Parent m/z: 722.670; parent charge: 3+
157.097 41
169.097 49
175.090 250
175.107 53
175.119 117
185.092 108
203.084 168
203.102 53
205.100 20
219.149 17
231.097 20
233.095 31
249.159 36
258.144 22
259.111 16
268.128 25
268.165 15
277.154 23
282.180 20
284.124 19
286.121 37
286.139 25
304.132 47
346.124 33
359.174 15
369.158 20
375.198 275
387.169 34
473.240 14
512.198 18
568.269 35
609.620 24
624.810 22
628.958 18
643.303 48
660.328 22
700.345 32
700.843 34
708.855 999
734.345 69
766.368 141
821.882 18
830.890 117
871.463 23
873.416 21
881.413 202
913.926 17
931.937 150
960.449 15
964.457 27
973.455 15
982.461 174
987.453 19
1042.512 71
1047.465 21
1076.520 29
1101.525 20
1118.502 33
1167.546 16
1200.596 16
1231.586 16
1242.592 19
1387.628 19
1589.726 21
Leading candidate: AMTTTEDPALAC[Propionamide]RPFDAER
Conf.: likely, 75%
Fragment annotation: y_1 = 175.119, y_3 = 375.198, y_6 = 734.345, y_9^2+ = 568.269, y_10^2+ = 624.810, y_11^2+ = 660.328, y_12^2+ = 708.855, y_13^2+ = 766.368, y_14^2+ = 830.890, y_15^2+ = 881.413, y_17^2+ = 982.461, b_2 = 203.084, b_3 = 304.132, y_7-17 = 873.416, y_8-17 = 1047.465, y_9-17 = 1118.502, y_10-17 = 1231.586, y_12-17^2+ = 700.345, y_14-18^2+ = 821.882, y_17-18^2+ = 973.455, b_3-18 = 286.121, b_4-18 = 387.169, a_2 = 175.090, int. PA = 169.097, int. TT-28 = 175.107, int. TT-18 = 185.092, int. TT = 203.102, int. MT-28 = 205.100, int. TE = 231.097, int. MT = 233.095, int. PAL = 282.180, int. DPA = 284.124, int. TED = 346.124, int. LAC[Propionamide] = 359.174, y_12-17^2+ 13C = 700.843

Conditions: Recorded for this sample: organism: SEM1b microbial consortium (Ruminiclostridium thermocellum, Coprothermobacter proteolyticus, Methanothermobacter thermautotrophicus and others); material: cells from culture; medium: spruce cellulose medium; time: 13 h. Enzyme: trypsin. The peptide ions were fragmented by HCD; the mass spectrometer was Q Exactive.